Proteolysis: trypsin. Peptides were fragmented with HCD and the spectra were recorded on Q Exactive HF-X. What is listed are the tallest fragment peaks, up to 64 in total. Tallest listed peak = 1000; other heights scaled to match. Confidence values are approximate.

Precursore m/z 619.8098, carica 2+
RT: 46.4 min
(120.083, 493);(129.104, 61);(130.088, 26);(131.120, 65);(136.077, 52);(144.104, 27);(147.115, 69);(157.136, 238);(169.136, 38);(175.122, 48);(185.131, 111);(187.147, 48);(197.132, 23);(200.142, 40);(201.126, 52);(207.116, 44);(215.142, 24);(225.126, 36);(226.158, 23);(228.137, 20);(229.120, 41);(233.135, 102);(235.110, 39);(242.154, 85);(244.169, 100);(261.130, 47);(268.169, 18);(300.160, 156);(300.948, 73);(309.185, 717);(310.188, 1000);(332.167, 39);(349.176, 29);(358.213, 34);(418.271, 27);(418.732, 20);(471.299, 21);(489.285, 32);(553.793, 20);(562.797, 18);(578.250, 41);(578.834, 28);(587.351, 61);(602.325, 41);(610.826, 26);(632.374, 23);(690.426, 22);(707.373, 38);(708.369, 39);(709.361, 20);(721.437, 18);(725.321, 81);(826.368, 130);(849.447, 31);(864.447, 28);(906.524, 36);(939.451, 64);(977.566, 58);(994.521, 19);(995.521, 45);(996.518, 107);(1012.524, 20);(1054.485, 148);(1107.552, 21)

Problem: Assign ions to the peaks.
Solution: imm(F) 120.083, y1-H2O 129.104, y1-NH3 130.088, y1 147.115, a2 157.136, b2 185.131, b3 300.160, y3 349.176, y5 578.250, y6 725.321, y7 826.368, y8 939.451, y9 1054.485

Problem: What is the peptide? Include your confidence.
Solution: ALDLTFNDSDK, probability 0.99

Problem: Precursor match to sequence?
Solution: Compared with the calculated m/z (619.7986), the error amounts to +18.1 ppm.